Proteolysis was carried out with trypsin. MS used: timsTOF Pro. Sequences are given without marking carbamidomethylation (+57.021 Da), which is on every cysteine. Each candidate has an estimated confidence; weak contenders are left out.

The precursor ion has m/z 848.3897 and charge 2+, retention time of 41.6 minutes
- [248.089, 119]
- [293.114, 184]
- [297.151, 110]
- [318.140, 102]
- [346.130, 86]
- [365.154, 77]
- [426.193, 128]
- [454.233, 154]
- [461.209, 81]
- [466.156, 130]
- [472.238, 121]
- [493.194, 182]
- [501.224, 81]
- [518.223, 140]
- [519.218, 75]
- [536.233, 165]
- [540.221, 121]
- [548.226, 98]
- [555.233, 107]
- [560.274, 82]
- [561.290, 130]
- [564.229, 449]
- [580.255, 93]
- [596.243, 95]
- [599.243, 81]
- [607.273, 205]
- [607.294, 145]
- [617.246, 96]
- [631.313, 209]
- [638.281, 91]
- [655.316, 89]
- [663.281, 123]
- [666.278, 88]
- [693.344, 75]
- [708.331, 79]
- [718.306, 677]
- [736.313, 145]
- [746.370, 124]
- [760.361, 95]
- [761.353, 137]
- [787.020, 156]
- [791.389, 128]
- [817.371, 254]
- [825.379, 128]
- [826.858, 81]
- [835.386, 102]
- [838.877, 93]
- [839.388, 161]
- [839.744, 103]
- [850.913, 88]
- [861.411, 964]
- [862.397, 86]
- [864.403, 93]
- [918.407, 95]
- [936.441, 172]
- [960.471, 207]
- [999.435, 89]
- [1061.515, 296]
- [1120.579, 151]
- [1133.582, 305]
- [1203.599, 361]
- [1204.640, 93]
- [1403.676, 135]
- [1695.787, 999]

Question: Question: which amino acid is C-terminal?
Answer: Residue: arginine (R).

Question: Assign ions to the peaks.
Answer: 461.209 (y4), 560.274 (y5 +V), 631.313 (y6 +A), 760.361 (y7 +E), 861.411 (y8 +T), 960.471 (y9 +V), 1061.515 (y10 +T), 1203.599 (y12 +AA), 1403.676 (y14 +AE), 293.114 (b2 +YE), 493.194 (b4 +AE), 564.229 (b5 +A), 736.313 (b7 +AT), 835.386 (b8 +V), 936.441 (b9 +T), 693.344 (y14-H2O^2+), 617.246 (b6-H2O), 718.306 (b7-H2O), 817.371 (b8-H2O), 918.407 (b9-H2O), 536.233 (a5), 839.388 (precursor-H2O^2+), 1695.787 (precursor)

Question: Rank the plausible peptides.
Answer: YEAEAATVTEAVNGDR (prob. 99%)